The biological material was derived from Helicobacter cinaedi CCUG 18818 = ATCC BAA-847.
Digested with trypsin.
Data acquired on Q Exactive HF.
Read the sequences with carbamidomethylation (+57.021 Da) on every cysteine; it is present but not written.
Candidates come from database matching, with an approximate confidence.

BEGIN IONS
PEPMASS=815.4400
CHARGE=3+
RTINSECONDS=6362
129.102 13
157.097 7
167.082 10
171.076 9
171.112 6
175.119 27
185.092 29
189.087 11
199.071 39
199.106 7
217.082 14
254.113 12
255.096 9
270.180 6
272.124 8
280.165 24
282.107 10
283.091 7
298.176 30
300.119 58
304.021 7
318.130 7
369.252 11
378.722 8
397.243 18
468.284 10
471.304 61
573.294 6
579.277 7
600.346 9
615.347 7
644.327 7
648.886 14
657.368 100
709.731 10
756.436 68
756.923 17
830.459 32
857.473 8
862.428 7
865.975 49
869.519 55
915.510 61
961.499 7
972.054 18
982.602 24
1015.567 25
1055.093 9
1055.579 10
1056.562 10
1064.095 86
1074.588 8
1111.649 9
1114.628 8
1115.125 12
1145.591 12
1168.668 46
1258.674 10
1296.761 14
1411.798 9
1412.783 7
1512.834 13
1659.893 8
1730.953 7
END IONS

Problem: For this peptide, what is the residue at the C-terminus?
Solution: R, arginine.

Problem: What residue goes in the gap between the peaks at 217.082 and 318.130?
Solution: The separation is 101.048, consistent with threonine (T) at residue mass 101.048.

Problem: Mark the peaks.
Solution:
int. VG-CO	129.10
int. VG	157.10
int. PS-H2O	167.08
int. VA	171.11
y1	175.12
int. PS	185.09
a2	189.09
b2-H2O	199.07
int. TP	199.11
b2	217.08
int. LVG	270.18
int. PSI-H2O	280.17
int. PSI	298.18
b3-H2O	300.12
b3	318.13
y7^2+	378.72
int. PSIV	397.24
int. PSIVA	468.28
y4	471.30
y5	600.35
int. PSIVAF	615.35
y12^2+	648.89
y6	657.37
y20^3+	709.73
y7	756.44
y14^2+	756.92
y15^2+	830.46
y16^2+	865.98
y8	869.52
y17^2+	915.51
y18^2+	972.05
y9	982.60
y19^2+	1015.57
y20-H2O^2+	1055.09
y20-NH3^2+	1055.58
y20^2+	1064.10
y10	1111.65
y21^2+	1114.63
y21^2+ isotope	1115.13
y11	1168.67
y12	1296.76
y13	1411.80
y14	1512.83
y15	1659.89
y16	1730.95

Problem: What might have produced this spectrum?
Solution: {"N[+0.9840]TTPSIVAFTDKGEILVGEPAKR": "highly likely"}